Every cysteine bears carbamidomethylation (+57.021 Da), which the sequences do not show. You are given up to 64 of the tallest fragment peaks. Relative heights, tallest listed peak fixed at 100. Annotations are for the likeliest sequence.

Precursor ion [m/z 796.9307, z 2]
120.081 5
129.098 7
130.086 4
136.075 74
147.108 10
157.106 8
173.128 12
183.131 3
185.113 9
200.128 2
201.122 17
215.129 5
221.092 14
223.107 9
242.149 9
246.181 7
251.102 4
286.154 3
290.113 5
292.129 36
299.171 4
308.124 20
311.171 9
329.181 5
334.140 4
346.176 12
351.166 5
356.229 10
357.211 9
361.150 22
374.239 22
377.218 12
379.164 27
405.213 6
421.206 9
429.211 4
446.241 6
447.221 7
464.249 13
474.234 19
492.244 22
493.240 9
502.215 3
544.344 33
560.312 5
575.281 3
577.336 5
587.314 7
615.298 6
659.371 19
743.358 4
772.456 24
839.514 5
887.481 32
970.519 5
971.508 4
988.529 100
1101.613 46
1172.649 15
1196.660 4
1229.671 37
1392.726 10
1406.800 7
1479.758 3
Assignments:
y9	988.529
Y immonium	136.075
y10	1101.613
y12	1229.671
int. YGA	292.129
y5	544.344
y8	887.481
y7	772.456
b5	492.244
y3	374.239
int. SYG	308.124
b5-H2O	474.234
y6	659.371
b2	201.122
y11	1172.649
int. YG	221.092
a5	464.249
a2	173.128
b3-H2O	346.176
y3-H2O	356.229
y13	1392.726
y3-NH3	357.211
int. SY-CO	223.107
b4	421.206
int. IQ	242.149
b6-H2O	587.314
y2	246.181
int. YGAI	405.213
int. SYG-H2O	290.113
y9-H2O	970.519
int. GIQ	299.171
y1-NH3	130.086
y9-NH3	971.508
int. SY	251.102
y14	1479.758
Best hit: LSYGAITDLDGIQVK, probability 0.99
Modified residues: none | Bonds covered: 12 of 14 | Order not fixed by the main ion series: G11-I12, V14-K15

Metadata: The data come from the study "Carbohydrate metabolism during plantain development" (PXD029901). Source species: Musa AAB Group. Sample conditions: material: fruit pulp; extract: phenol extraction, ammonium acetate precipitation, tryptic digest. Digested with trypsin. Spectra from Q Exactive.